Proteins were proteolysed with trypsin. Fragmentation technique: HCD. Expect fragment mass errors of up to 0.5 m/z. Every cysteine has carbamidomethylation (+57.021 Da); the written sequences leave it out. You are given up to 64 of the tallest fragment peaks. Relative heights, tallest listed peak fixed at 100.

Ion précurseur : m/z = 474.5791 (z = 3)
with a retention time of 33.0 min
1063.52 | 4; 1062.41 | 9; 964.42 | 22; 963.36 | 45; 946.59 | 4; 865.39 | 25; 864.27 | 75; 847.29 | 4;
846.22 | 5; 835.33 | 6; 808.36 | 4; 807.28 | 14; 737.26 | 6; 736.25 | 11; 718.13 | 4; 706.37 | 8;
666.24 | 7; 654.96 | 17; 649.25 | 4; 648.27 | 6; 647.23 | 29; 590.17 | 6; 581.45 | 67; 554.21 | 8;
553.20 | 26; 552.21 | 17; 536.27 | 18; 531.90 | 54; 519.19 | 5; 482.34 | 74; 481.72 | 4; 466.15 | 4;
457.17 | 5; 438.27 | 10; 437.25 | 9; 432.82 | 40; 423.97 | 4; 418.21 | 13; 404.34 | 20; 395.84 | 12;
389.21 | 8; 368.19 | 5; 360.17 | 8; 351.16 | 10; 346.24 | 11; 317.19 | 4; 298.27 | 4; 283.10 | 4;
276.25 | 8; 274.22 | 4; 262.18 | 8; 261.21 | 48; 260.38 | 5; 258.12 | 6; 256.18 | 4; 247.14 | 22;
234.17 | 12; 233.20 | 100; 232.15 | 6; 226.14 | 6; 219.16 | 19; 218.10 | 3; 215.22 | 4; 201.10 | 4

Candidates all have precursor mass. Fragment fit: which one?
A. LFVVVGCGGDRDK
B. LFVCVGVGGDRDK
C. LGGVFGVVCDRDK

Answer: A
b and y ions matched in the spectrum: 15 for A, 10 for B and 3 for C.

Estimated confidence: almost certain, 99%
Ion assignments:
- 418.21: y3 +RDK
- 590.17: y5 +GD
- 647.23: y6 +G
- 807.28: y7 +C
- 404.34: y7^2
- 864.27: y8 +G
- 432.82: y8^2
- 963.36: y9 +V
- 482.34: y9^2
- 1062.41: y10 +V
- 531.90: y10^2
- 581.45: y11^2 +V
- 654.96: y12^2 +F
- 261.21: b2 +LF
- 360.17: b3 +V
- 233.20: a2
- 648.27: y6 13C
- 808.36: y7 13C
- 865.39: y8 13C
- 964.42: y9 13C
- 1063.52: y10 13C